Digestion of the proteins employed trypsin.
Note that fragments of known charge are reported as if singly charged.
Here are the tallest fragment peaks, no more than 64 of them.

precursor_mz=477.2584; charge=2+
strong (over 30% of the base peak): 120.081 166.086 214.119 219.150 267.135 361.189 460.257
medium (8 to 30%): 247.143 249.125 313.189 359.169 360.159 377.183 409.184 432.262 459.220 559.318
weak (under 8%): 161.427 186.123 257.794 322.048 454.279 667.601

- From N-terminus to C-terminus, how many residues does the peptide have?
  Residue count: 8.

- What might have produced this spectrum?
  FVNVVQTF
P(correct): 99%

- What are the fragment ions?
  166.086: y1+
267.135: y2+
247.143: b2+
361.189: b3+
460.257: b4+
559.318: b5+
249.125: y2-H2O+
377.183: y3-H2O+
219.150: a2+
432.262: a4+
186.123: int(VN-CO)
214.119: int(VN)
313.189: int(VNV)
120.081: imm. F

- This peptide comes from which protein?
  Ribosomal protein S30 (Q962Q1, Spodoptera frugiperda), residues 114 to 121 (other genes whose proteins hold it: 2).

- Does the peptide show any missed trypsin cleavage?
  None were missed.

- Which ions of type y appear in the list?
  y1 and y2.